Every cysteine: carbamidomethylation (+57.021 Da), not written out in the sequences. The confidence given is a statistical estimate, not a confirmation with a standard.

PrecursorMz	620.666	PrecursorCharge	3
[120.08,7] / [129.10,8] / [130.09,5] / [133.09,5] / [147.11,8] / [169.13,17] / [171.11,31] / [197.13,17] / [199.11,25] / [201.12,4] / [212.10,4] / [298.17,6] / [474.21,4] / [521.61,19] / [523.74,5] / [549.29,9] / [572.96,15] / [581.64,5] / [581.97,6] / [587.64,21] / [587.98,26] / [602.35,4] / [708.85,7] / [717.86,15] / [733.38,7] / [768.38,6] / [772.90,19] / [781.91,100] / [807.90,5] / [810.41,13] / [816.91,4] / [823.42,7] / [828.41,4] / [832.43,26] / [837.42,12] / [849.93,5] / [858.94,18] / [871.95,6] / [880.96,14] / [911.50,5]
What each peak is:
y1 +K 147.11
y5 602.35
y13^2 733.38
y14^2 +P 781.91
y14^3 521.61
y15^2 +T 832.43
y16^2 +P 880.96
y16^3 587.64
b2 +VP 197.13
b3 +T 298.17
y1-H2O 129.10
y1-NH3 130.09
y14-H2O^2 772.90
y15-H2O^2 823.42
y16-H2O^2 871.95
a2 169.13
PT-CO internal 171.11
PT internal 199.11
PN internal 212.10
y16^3 M+1 587.98
Candidate: VPTPNVSVVDLVVQVEK, carrying a calcium ion in place of two protons (+37.947 Da) at an undetermined site
Confidence: 0.40
Other contenders: something unlisted, probability 0.60
Neutral mass: 1858.976 Da

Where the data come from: Organism(s): Marchantia polymorpha. Sample details: run type: fraction series; material: thallus with rhizoids; pooled conditions: Tak-1, Tak-2, Mpfer-1, Mpmri-1; extract: strong cation exchange fractionation; fraction: SCX fraction 5. Protease: trypsin. Which instrument and fragmentation? Q Exactive Plus and HCD.